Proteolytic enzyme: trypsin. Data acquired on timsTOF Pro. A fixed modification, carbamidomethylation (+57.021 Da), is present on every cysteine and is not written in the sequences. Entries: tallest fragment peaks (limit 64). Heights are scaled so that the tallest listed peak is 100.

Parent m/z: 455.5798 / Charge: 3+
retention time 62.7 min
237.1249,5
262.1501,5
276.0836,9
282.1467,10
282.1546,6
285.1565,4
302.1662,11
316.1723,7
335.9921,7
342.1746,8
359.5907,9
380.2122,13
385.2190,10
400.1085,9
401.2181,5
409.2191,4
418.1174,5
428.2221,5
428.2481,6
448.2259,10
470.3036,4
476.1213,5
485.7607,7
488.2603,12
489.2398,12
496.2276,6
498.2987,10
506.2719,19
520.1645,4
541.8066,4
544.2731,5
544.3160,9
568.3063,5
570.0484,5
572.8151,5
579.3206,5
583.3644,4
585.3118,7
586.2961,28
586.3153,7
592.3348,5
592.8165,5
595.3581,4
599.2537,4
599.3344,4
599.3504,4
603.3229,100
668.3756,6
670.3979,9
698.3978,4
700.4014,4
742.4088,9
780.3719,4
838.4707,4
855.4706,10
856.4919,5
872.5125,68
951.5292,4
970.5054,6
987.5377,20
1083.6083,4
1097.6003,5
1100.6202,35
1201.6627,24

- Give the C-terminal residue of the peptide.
  Arginine (R).

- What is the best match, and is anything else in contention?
  1) YTLDLRPPFSR - 0.99

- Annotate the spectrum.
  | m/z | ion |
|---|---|
| 237.1249 | a2 |
| 262.1501 | y2 |
| 302.1662 | y5++ |
| 380.2122 | y6++ |
| 385.2190 | int DLR |
| 409.2191 | y3 |
| 428.2481 | y7-NH3++ |
| 485.7607 | y8-NH3++ |
| 488.2603 | y4-H2O |
| 489.2398 | y4-NH3 |
| 506.2719 | y4 |
| 541.8066 | y9-H2O++ |
| 585.3118 | y5-H2O |
| 586.2961 | y5-NH3 |
| 592.3348 | y10-H2O++ |
| 592.8165 | y10-NH3++ |
| 603.3229 | y5 |
| 742.4088 | y6-NH3 |
| 872.5125 | y7 |
| 970.5054 | y8-NH3 |
| 987.5377 | y8 |
| 1100.6202 | y9 |
| 1201.6627 | y10 |